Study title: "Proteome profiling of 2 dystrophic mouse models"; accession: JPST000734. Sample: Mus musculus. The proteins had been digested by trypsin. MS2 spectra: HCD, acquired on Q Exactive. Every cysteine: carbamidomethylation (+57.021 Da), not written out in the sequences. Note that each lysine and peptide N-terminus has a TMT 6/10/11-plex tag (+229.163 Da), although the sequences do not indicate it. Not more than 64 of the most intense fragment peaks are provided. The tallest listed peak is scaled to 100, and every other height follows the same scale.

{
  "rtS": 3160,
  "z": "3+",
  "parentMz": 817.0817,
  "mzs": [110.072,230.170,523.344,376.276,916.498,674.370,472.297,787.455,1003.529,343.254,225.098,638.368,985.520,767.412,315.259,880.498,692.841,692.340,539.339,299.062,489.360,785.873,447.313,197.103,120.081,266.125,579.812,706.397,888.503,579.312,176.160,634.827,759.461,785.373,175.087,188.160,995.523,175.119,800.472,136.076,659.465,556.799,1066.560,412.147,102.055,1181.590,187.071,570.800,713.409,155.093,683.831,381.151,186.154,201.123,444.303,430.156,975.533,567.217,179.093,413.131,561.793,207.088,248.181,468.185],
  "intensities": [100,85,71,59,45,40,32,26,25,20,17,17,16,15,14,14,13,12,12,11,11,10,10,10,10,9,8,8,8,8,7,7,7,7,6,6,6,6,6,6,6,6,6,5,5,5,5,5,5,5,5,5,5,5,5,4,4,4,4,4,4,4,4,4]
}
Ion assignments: {"y1": 376.276, "y2": 523.344, "y3": 638.368, "y4": 767.412, "y5": 880.498, "y6": 995.523, "y7": 1066.560, "y8": 1181.590, "b1": 343.254, "b2": 472.297, "b3": 674.370, "b4": 787.455, "b5": 916.498, "b6": 1003.529, "b7^2+": 570.800, "b8^2+": 634.827, "b9^2+": 692.340, "b11^2+": 785.373, "b6-H2O": 985.520, "b7-H2O^2+": 561.793, "b9-NH3^2+": 683.831, "a1": 315.259, "a2": 444.303, "a4": 759.461, "a5": 888.503, "a6": 975.533, "DA internal": 187.071, "SH-CO internal": 197.103, "SH-H2O internal": 207.088, "SH internal": 225.098, "HQ internal": 266.125, "HQD internal": 381.151, "QDAD internal": 430.156, "SHQD internal": 468.185, "imm E": 102.055, "imm H": 110.072, "imm F": 120.081, "cleaved tag": 230.170, "b9^2+ 13C": 692.841, "b11^2+ 13C": 785.873}
Peptide candidates:
#1 IEW[+15.9949]LESHQDADIEDFK	0.90
Modifications: oxidation on W3; Chemical formula: C104[13C]8H167N23[15N]2O36; Monoisotopic mass: 2448.2215 Da; Explained intensity: 83%; Bonds covered: 15 of 15; Source protein: Endoplasmic reticulum chaperone BiP (Hspa5, P20029); Observed mass: 2448.223 Da; Stretches of unproven order: none